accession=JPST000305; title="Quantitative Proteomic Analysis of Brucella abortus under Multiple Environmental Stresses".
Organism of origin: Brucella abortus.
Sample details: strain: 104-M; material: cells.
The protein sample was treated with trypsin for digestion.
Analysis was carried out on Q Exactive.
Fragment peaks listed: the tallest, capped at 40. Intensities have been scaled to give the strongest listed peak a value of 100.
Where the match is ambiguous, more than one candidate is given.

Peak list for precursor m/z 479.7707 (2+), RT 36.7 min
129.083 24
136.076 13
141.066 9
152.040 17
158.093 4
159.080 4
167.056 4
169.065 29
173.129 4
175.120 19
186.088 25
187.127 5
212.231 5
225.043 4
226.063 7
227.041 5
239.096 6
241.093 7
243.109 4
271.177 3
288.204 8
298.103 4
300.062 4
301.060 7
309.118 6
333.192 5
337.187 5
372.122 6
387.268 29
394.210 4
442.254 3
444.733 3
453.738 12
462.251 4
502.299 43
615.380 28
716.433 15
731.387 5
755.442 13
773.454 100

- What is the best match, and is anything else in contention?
  - GQGTIDVLR, probability 0.99

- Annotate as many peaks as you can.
  a2+	158.093
y1+	175.120
b2+	186.088
b3+	243.109
y2-NH3+	271.177
y2+	288.204
y3+	387.268
y8-H2O++	442.254
y4+	502.299
y5+	615.380
y6+	716.433
y7-H2O+	755.442
y7+	773.454

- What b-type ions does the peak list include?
  b2 and b3.

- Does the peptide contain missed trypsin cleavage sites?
  None were missed.